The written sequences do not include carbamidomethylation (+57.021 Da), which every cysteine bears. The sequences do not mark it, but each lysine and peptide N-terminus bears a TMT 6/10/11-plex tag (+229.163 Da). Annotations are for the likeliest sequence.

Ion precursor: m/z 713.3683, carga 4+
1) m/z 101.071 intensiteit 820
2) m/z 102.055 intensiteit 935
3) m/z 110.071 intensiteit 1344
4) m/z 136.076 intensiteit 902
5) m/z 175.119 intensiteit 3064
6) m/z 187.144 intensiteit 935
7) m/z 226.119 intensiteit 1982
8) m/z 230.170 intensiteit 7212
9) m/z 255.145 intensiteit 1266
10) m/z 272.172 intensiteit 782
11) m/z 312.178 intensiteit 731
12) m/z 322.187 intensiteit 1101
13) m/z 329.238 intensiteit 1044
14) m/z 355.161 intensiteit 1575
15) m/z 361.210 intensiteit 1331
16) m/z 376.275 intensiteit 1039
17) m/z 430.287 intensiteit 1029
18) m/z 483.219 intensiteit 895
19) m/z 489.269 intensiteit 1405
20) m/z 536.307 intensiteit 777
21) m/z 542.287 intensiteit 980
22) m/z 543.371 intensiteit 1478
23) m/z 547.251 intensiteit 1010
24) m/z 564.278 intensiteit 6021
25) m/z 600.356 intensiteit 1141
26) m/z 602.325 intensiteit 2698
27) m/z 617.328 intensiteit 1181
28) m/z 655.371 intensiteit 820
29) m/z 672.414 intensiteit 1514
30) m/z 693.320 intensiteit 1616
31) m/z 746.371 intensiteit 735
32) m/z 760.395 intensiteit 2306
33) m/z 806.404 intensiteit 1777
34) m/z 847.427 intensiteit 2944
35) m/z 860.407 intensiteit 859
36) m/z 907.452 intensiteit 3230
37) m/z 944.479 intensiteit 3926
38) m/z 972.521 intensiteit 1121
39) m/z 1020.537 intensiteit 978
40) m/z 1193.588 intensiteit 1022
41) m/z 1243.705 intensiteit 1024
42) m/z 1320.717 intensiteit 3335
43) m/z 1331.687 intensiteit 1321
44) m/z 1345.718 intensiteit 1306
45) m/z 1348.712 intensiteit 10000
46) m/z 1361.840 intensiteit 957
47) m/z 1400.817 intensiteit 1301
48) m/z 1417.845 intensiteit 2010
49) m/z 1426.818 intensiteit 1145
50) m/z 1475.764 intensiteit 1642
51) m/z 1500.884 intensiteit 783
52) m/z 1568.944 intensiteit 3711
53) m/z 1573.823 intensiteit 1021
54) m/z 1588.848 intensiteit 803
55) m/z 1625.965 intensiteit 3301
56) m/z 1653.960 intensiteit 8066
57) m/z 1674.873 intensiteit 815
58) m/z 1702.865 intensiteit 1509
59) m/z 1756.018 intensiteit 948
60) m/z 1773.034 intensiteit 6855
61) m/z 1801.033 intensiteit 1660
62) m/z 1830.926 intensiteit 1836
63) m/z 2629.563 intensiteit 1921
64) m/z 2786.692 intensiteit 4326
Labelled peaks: 175.119 [y(1)]; 564.278 [y(4)]; 693.320 [y(5)]; 806.404 [y(6)]; 907.452 [y(7)]; 1020.537 [y(8)]; 361.210 [b(1)]; 489.269 [b(2)]; 617.328 [b(3)]; 746.371 [b(4)]; 860.407 [b(5)]; 1348.712 [b(7)]; 1573.823 [b(9)]; 1702.865 [b(10)]; 1830.926 [b(11)]; 547.251 [y(4)-NH3]; 1331.687 [b(7)-NH3]; 1320.717 [a(7)]; 1674.873 [a(10)]; 355.161 [PQE internal]; 483.219 [PQEQ internal]; 101.071 [immonium Q]; 102.055 [immonium E]; 136.076 [immonium Y]; 230.170 [cleaved tag]
Top candidate: MQQENMKPQEQLTLEPYER (firm, 99%)
Mods: only the fixed ones; Calculated mass: 2849.4457 Da; Precursor error: -0.6 ppm; Bond coverage: 14 of 18; Protein's organism: Homo sapiens; Precursor neutral mass: 2849.444 Da; Order not shown by the fragments: M6-K7, P8-Q9, P16-E18

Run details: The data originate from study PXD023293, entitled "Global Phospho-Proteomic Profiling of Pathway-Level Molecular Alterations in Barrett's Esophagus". Organism(s): Homo sapiens. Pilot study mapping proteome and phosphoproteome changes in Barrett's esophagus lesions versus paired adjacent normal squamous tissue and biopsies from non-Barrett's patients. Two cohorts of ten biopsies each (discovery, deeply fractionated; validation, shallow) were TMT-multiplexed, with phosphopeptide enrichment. The enzyme used for digestion was trypsin. Mass spectrometer used: Q Exactive HF-X. The software merged each recognised isotope cluster into one peak at charge 1.